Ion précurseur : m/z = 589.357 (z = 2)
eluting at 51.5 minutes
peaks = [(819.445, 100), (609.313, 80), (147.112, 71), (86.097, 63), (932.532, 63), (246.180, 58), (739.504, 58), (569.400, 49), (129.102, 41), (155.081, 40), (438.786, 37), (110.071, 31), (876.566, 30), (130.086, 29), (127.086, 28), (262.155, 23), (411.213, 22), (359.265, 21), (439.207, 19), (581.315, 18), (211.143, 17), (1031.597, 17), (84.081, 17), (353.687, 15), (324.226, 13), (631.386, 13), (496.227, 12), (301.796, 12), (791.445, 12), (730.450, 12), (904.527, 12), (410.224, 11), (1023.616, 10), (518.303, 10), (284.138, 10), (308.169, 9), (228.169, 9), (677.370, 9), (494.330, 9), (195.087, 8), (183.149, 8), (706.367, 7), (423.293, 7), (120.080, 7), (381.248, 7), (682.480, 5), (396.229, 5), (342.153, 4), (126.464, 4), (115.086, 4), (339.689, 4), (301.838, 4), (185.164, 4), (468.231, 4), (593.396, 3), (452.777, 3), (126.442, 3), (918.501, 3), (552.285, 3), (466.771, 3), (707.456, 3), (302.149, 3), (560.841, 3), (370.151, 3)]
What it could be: {"GPFHGIPIIVK": "firm, 99%"}
Molecular formula: C58H92N14O12 | Cleavages seen: 10 of 10 | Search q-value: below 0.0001 | Source protein: Amidase domain-containing protein (SMACR_07005, A0A8S8ZT19) | Residues: 154-164 | Taxon: Sordaria macrospora | Measured neutral mass: 1176.699 Da
Annotation:
84.08 → imm. K-NH3
86.10 → imm. L/I
110.07 → imm. H
120.08 → imm. F
127.09 → a2
129.10 → y1-H2O
130.09 → y1-NH3
147.11 → y1
155.08 → b2
183.15 → int. IP-CO
195.09 → int. HG
211.14 → int. IP
228.17 → y2-H2O
246.18 → y2
284.14 → b3-H2O
302.15 → b3
308.17 → int. HGI
324.23 → int. IPI
342.15 → int. FHG
353.69 → b7++
359.27 → y3
381.25 → int. GIPI
410.22 → b8++
411.21 → a4
423.29 → int. PIIV
438.79 → y8++
439.21 → b4
466.77 → b9++
468.23 → a5
496.23 → b5
560.84 → y10++
569.40 → y5
581.32 → a6
609.31 → b6
682.48 → y6
706.37 → b7
739.50 → y7
819.45 → b8
876.57 → y8
932.53 → b9
1023.62 → y9
1031.60 → b10

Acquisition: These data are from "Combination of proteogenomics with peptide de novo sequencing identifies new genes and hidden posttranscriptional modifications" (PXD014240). The sample is from Sordaria macrospora. Sample conditions: strain: R19027 (wild type); genotype: wild type; genome: PRJNA391581; material: mycelium; time: 7 days; medium: BMM liquid medium; method: trypsin digestion, pH 8. Protein digestion was performed with trypsin.